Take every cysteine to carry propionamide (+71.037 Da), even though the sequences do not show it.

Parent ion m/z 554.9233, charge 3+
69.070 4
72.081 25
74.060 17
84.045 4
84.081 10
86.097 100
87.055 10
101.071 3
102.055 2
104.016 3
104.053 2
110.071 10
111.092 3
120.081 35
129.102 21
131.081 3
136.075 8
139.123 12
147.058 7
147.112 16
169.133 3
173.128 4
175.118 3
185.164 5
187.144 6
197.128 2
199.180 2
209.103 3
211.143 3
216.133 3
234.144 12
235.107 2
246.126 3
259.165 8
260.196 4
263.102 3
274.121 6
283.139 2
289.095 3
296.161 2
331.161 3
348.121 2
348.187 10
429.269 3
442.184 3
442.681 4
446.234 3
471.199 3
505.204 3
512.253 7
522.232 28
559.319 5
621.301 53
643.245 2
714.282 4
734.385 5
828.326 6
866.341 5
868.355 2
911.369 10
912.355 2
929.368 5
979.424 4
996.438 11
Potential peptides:
#1 FN[+0.9840]AHGDANTIVCNSK (confidence 0.98)
Modified residues: deamidation on N2
Chemical formula: C69H107N21O25S
Mass error: +0.8 ppm
Explained intensity: 73%
Bonds covered: 11 of 14
From protein: Galectin-1 (LGALS1, P09382)
Protein positions: 50-64
Species: Homo sapiens
Matched peaks: {"72.08": "immonium V", "74.06": "y1++", "84.08": "immonium K-NH3", "86.10": "immonium L/I", "87.06": "immonium N", "110.07": "immonium H", "120.08": "immonium F", "129.10": "y1-H2O+", "147.11": "y1+", "209.10": "AH internal", "216.13": "y2-H2O+", "234.14": "y2+", "235.11": "a2+", "246.13": "VC-CO internal", "263.10": "b2+", "274.12": "VC internal", "289.10": "CN internal", "331.16": "y3-NH3+", "348.19": "y3+", "471.20": "b4+", "505.20": "y4-NH3+", "522.23": "y4+", "621.30": "y5+", "643.25": "b6+", "714.28": "b7+", "734.39": "y6+", "828.33": "b8+", "911.37": "b9-H2O+", "929.37": "b9+"}

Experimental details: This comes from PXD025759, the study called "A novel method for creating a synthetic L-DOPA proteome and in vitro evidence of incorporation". Material from Homo sapiens was analysed. Protease used: trypsin. Run on Q Exactive.